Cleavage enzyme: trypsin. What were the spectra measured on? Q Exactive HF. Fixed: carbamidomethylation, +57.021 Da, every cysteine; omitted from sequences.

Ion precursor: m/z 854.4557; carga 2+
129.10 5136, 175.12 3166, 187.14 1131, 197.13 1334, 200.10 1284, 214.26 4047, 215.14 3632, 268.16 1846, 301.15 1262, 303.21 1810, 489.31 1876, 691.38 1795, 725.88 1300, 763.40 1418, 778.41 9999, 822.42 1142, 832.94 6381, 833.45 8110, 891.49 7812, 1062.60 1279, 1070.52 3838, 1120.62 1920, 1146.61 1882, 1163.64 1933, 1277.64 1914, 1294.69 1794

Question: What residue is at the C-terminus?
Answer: Lysine, written K.

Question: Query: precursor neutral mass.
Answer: M = (m/z − 1.00728) × 2 = 1706.897 Da.

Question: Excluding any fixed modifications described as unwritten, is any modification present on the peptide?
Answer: Yes. On the peptide: carbamylation on K7.

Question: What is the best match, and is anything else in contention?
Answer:
* ITAQMTK(+43.01)ISSDSVRK, probability 90%

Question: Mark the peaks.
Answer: {"778.41": "y7", "891.49": "y8", "129.10": "y1-H2O", "215.14": "b2", "1163.64": "y10", "1277.64": "y11-NH3", "1146.61": "y10-NH3", "489.31": "y4", "268.16": "b3-H2O", "691.38": "y6", "1294.69": "y11", "197.13": "b2-H2O", "200.10": "internal-AQ", "1062.60": "y9", "301.15": "internal-TAQ", "187.14": "a2"}